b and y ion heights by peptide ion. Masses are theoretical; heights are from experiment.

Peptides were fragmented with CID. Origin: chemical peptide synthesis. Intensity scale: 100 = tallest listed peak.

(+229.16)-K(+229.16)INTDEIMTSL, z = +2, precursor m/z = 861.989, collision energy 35
515.8185 44 (b5^2)
580.3398 33 (b6^2)
587.4281 5 (b1)
636.8818 90 (b7^2)
693.3488 3 (y6)
700.5121 3 (b2)
702.4020 100 (b8^2)
752.9259 70 (b9^2)
796.4419 31 (b10^2)
814.5551 3 (b3)
915.6028 2 (b4)
1030.6298 8 (b5)
1159.6724 6 (b6)
1272.7563 11 (b7)
1403.7969 5 (b8)

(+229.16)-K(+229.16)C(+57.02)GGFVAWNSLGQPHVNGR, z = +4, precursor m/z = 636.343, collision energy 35
232.1404 1 (y2)
288.8193 1 (y8^3)
291.6590 7 (y5^2)
294.2177 1 (b1^2)
326.5140 1 (y9^3)
340.1854 31 (y6^2)
346.1833 10 (y3)
374.2330 1 (b2^2)
402.7437 1 (b3^2)
404.2146 3 (y7^2)
431.2545 2 (b4^2)
432.7254 9 (y8^2)
445.2518 19 (y4)
479.2445 2 (y13^3)
489.2674 9 (y9^2)
504.7887 8 (b5^2)
512.2673 2 (y14^3)
532.7834 4 (y10^2)
554.3229 23 (b6^2)
561.2901 5 (y15^3)
580.2972 8 (y16^3)
582.3107 19 (y5)
587.4281 7 (b1)
589.8414 80 (b7^2)
599.3044 6 (y17^3)
652.6479 3 (y18^3)
679.3634 100 (y6)
682.8445 29 (y12^2)
700.0401 20 (b15^3)
718.3631 5 (y13^2)
733.0629 12 (b16^3)
739.9026 45 (b9^2)
747.4587 2 (b2)
767.8973 6 (y14^2)
771.0772 7 (b17^3)
783.4186 83 (b10^2)
790.0844 11 (b18^3)
804.4802 7 (b3)
807.4220 8 (y7)
839.9606 20 (b11^2)
841.4315 5 (y15^2)
861.5017 2 (b4)
864.4435 40 (y8)
868.4714 36 (b12^2)
869.9423 9 (y16^2)
898.4530 1 (y17^2)
932.5006 47 (b13^2)
977.5275 5 (y9)
978.4683 2 (y18^2)
1064.5596 3 (y10)
1099.0907 1 (b16^2)
1107.6385 1 (b6)
1178.6757 2 (b7)

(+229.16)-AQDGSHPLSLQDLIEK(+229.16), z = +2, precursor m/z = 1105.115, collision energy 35
376.2757 18 (y1)
505.3183 8 (y2)
544.2928 27 (b3)
561.7907 15 (b9^2)
587.8477 2 (y8^2)
601.3143 2 (b4)
618.4024 8 (y3)
731.4865 27 (y4)
739.8755 8 (b12^2)
825.4053 20 (b6)
833.4723 8 (y13^2)
846.5134 8 (y5)
852.9595 2 (b14^2)
890.9858 5 (y14^2)
917.4808 5 (b15^2)
922.4580 5 (b7)
955.0151 8 (y15^2)
974.5720 15 (y6)
1035.5421 8 (b8)
1087.6560 100 (y7)
1122.5741 2 (b9)
1174.6881 5 (y8)
1235.6582 5 (b10)
1287.7721 2 (y9)
1363.7168 2 (b11)
1384.8250 43 (y10)
1478.7437 25 (b12)
1521.8838 10 (y11)
1665.9373 30 (y13)
1704.9119 5 (b14)
1833.9545 8 (b15)
1909.0228 2 (y15)

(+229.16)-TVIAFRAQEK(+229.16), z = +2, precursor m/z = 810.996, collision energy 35
331.2179 22 (b1)
376.2757 100 (y1)
430.2863 28 (b2)
430.7612 8 (y5^2)
459.2921 4 (b6^2)
504.2954 5 (y6^2)
505.3183 9 (y2)
539.8140 2 (y7^2)
543.3704 29 (b3)
558.8400 7 (b8^2)
596.3560 7 (y8^2)
614.4075 25 (b4)
623.3613 23 (b9^2)
633.3769 36 (y3)
645.8902 6 (y9^2)
704.4140 35 (y4)
761.4759 27 (b5)
860.5151 12 (y5)
917.5770 15 (b6)
988.6141 7 (b7)
1007.5836 16 (y6)
1078.6206 30 (y7)
1116.6727 10 (b8)
1191.7047 23 (y8)
1245.7153 77 (b9)
1290.7732 15 (y9)

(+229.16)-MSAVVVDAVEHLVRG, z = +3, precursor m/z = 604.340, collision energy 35
232.1404 7 (y2)
291.1795 19 (y5^2)
331.2088 19 (y3)
355.7008 11 (y6^2)
361.2107 2 (b1)
405.2350 9 (y7^2)
440.7536 50 (y8^2)
444.2929 33 (y4)
448.2427 4 (b2)
498.2671 26 (y9^2)
519.2798 25 (b3)
547.8013 31 (y10^2)
581.3518 85 (y5)
597.3355 9 (y11^2)
618.3483 87 (b4)
646.8697 2 (y12^2)
682.3882 3 (y13^2)
684.3632 40 (b11^2)
710.3944 90 (y6)
717.4167 100 (b5)
725.9042 4 (y14^2)
740.9052 45 (b12^2)
790.4394 40 (b13^2)
809.4628 32 (y7)
816.4851 20 (b6)
880.4999 21 (y8)
931.5120 30 (b7)
995.5269 30 (y9)
1002.5491 15 (b8)
1094.5953 12 (y10)
1101.6176 7 (b9)
1193.6637 2 (y11)
1230.6602 10 (b10)

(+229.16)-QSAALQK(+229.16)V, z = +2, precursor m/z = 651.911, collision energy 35
358.2288 13 (b1)
445.2608 18 (b2)
475.3441 24 (y2)
516.2979 25 (b3)
587.3350 38 (b4)
593.3714 100 (b7^2)
603.4027 35 (y3)
700.4191 27 (b5)
716.4868 29 (y4)
787.5239 30 (y5)
828.4777 31 (b6)
858.5610 21 (y6)
945.5930 28 (y7)

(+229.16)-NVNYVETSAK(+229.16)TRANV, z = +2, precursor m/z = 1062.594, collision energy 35
344.2131 14 (b1)
443.2816 16 (b2)
459.2674 4 (y4)
557.3245 29 (b3)
560.3151 6 (y5)
702.9041 4 (y11^2)
720.3878 36 (b4)
782.9404 5 (b10^2)
784.4357 2 (y12^2)
819.4562 31 (b5)
833.4642 7 (b11^2)
841.4572 5 (y13^2)
890.9914 18 (y14^2)
911.5148 34 (b12^2)
917.5730 23 (y6)
947.0333 11 (b13^2)
948.4988 48 (b6)
988.6101 14 (y7)
1004.0548 100 (b14^2)
1049.5465 5 (b7)
1075.6421 16 (y8)
1136.5785 4 (b8)
1176.6898 45 (y9)
1207.6156 5 (b9)
1305.7324 37 (y10)
1404.8008 30 (y11)
1564.8735 4 (b10)
1567.8641 12 (y12)
1665.9213 6 (b11)
1681.9071 18 (y13)
1780.9755 10 (y14)

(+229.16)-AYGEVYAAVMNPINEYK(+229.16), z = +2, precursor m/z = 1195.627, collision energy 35
376.2757 15 (y1)
464.2707 8 (b2)
521.2921 10 (b3)
539.3391 21 (y2)
650.3347 59 (b4)
668.3817 8 (y3)
704.3788 3 (y10^2)
749.4031 54 (b5)
782.4246 21 (y4)
821.4290 6 (y12^2)
870.9633 2 (y13^2)
895.5087 6 (y5)
912.4664 57 (b6)
963.9953 1 (y15^2)
983.5035 71 (b7)
992.5614 100 (y6)
1045.5270 7 (y16^2)
1054.5406 71 (b8)
1106.6044 56 (y7)
1153.6091 83 (b9)
1237.6448 49 (y8)
1284.6495 32 (b10)
1336.7133 30 (y9)
1398.6925 50 (b11)
1407.7504 38 (y10)
1478.7875 31 (y11)
1495.7452 2 (b12)
1608.8293 3 (b13)
1641.8508 32 (y12)
1722.8723 4 (b14)
1740.9192 10 (y13)
1851.9148 12 (b15)
1926.9833 3 (y15)

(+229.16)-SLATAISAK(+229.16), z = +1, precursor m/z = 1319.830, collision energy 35
376.2757 6 (y1)
430.2863 10 (b2)
447.3128 12 (y2)
501.3234 21 (b3)
534.3448 49 (y3)
602.3711 44 (b4)
647.4290 27 (y4)
673.4082 89 (b5)
718.4661 23 (y5)
786.4922 100 (b6)
819.5137 27 (y6)
873.5243 50 (b7)
890.5508 25 (y7)
944.5614 21 (b8)
1003.6349 23 (y8)

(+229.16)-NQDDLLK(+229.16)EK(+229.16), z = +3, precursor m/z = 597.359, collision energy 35
344.2131 4 (b1)
376.2757 10 (y1)
431.7917 7 (y3^2)
472.2717 3 (b2)
488.3338 6 (y4^2)
505.3183 8 (y2)
544.8758 100 (y5^2)
587.2986 17 (b3)
602.3893 8 (y6^2)
643.3795 10 (b7^2)
659.9028 6 (y7^2)
702.3256 36 (b4)
707.9008 14 (b8^2)
723.9321 7 (y8^2)
815.4097 4 (b5)
862.5762 3 (y3)
928.4937 3 (b6)

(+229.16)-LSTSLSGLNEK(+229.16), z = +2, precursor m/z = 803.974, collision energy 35
343.2543 35 (b1)
376.2757 46 (y1)
430.2863 26 (b2)
505.3183 20 (y2)
531.3340 22 (b3)
618.3660 52 (b4)
619.3613 60 (y3)
731.4501 50 (b5)
732.4453 29 (y4)
789.4668 61 (y5)
818.4821 31 (b6)
875.5035 29 (b7)
876.4988 100 (y6)
988.5876 35 (b8)
989.5829 39 (y7)
1076.6149 46 (y8)
1102.6306 21 (b9)
1177.6626 31 (y9)
1231.6731 37 (b10)
1264.6946 77 (y10)

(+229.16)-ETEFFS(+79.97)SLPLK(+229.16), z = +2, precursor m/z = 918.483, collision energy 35
359.2128 13 (b1)
376.2757 74 (y1)
393.7680 6 (y5^2)
460.2605 6 (b2)
477.2672 5 (y6^2)
489.3598 30 (y2)
586.4125 100 (y3)
589.3031 24 (b3)
624.3356 5 (y8^2)
699.4966 21 (y4)
736.3715 25 (b4)
739.3807 6 (y10^2)
786.5287 56 (y5)
883.4399 47 (b5)
953.5270 31 (y6)
1050.4382 3 (b6)
1100.5955 9 (y7)
1137.4703 5 (b7)
1247.6638 9 (y8)
1250.5543 25 (b8)
1347.6071 12 (b9)
1376.7064 3 (y9)
1460.6912 27 (b10)
1477.7542 5 (y10)

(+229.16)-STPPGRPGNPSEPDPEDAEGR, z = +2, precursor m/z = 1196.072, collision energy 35
432.2201 8 (y4)
547.2471 3 (y5)
773.3424 76 (y7)
809.9048 2 (b14^2)
825.4780 2 (b6)
980.4659 2 (b17^2)
985.4221 7 (y9)
987.4510 2 (y19^2)
1093.5952 3 (b9)
1109.0165 2 (b20^2)
1201.4967 1 (y11)
1298.5496 2 (y12)
1406.7225 10 (b12)
1566.6666 2 (y15)
1618.8022 100 (b14)
1844.8976 2 (b16)
1959.9246 12 (b17)

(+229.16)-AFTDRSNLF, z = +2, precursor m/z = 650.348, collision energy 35
279.1703 5 (y2)
301.2073 61 (b1)
376.1903 2 (y6^2)
393.2133 5 (y3)
410.7294 26 (b5^2)
426.7141 1 (y7^2)
448.2757 18 (b2)
454.2454 8 (b6^2)
480.2453 3 (y4)
500.2484 2 (y8^2)
511.2668 76 (b7^2)
549.3234 20 (b3)
567.8089 64 (b8^2)
636.3464 90 (y5)
664.3503 100 (b4)
751.3734 7 (y6)
820.4515 3 (b5)
852.4210 18 (y7)
907.4835 2 (b6)
999.4894 35 (y8)
1021.5264 4 (b7)
1134.6105 3 (b8)